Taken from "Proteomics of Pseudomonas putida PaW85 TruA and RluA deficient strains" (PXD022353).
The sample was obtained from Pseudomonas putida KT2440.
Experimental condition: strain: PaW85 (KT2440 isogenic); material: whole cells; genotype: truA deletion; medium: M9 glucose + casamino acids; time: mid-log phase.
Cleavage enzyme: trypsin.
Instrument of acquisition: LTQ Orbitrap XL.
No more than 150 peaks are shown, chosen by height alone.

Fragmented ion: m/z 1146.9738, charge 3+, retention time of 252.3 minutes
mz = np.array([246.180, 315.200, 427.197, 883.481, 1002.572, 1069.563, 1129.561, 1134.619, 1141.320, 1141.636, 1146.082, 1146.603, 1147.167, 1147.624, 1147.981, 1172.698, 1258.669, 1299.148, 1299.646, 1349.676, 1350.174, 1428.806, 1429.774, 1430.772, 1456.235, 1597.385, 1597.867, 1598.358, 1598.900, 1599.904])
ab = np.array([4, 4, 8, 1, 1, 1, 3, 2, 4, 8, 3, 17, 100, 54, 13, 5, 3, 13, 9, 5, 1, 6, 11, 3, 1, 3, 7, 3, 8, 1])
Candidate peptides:
* LEEIRLELFDKVNQLGIGAQGLGGLTTVLDVK: 20%
* IEELRLELFDKVNQLGIGAQGLGGLTTVLDVK: 20%
* IEEIRLELFDKVNQLGIGAQGLGGLTTVLDVK: 20%
* none of these: 40%
The I/L forms fit the peaks equally well.
Measured neutral mass: 3437.900 Da
Ions assigned under the best match:
* 246.180 = y2
* 883.481 = b7
* 1002.572 = y10
* 1141.320 = precursor-NH3+++
* 1172.698 = y12
* 1258.669 = b10
* 1428.806 = y15
* 1597.385 = b30++
* 1598.900 = y17
* 1599.904 = y17 isotope